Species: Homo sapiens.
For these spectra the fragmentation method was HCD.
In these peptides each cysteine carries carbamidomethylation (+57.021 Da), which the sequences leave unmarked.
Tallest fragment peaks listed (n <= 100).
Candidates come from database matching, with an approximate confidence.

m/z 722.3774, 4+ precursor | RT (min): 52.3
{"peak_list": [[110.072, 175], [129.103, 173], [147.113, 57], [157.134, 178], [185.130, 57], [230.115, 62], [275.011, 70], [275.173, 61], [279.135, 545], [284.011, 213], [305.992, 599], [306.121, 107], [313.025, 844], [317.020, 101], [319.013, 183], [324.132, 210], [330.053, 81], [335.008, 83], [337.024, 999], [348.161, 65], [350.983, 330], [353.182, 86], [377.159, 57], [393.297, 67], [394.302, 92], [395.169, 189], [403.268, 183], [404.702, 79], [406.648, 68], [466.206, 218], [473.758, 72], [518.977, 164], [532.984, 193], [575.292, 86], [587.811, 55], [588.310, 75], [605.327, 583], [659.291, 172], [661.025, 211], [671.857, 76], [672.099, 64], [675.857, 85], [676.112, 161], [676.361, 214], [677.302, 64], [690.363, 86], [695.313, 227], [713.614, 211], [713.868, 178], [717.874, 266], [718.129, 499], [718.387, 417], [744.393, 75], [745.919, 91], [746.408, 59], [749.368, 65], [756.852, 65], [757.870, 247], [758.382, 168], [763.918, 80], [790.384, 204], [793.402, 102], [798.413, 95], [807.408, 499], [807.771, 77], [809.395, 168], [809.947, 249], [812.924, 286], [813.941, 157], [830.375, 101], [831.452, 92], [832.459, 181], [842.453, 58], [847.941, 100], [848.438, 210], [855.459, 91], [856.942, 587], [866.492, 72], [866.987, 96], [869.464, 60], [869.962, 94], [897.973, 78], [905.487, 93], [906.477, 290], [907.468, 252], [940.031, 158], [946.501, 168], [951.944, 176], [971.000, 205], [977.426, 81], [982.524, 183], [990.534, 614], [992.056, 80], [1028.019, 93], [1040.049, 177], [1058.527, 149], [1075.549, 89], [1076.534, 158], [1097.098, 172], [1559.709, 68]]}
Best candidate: EGHAATQLVNQLHDVVVENNLSDKQK
Certainty: 99%
Error: +6.0 ppm; Precursor neutral mass: 2885.480 Da; Order taken from the database: E1-G2, T6-Q7, N10-Q11, N20-L21, S22-D23
Fragment ions: Imm-H (110.072), y1-H2O (129.103), y1 (147.113), int. TQ (230.115), y2 (275.173), b3-H2O (306.121), b3 (324.132), b7^2 (348.161), b4-H2O (377.159), b4 (395.169), y3 (403.268), b8^2 (404.702), b5 (466.206), y8^2 (473.758), b11^2 (575.292), y10^2 (587.811), y10^2+i (588.310), y5 (605.327), y24^4 (675.857), y24^4+i (676.112), y24^4+2i (676.361), b7-H2O (677.302), b7 (695.313), parent-H2O^4 (717.874), parent-H2O^4+i (718.129), y13^2 (744.393), b14-NH3^2 (749.368), b14^2 (757.870), b8-H2O (790.384), b15-H2O^2 (798.413), b15^2 (807.408), y21^3 (807.771), y14^2 (812.924), y22^3 (831.452), y7 (832.459), b16-H2O^2 (847.941), b16-NH3^2 (848.438), b16^2 (856.942), y15^2 (869.464), y15^2+i (869.962), b17-NH3^2 (897.973), b17^2 (906.477), b9 (907.468), y8 (946.501), b18^2 (971.000), b19^2 (1028.019), y18^2 (1040.049), y9-NH3 (1058.527), y9 (1075.549), b20-NH3^2 (1076.534)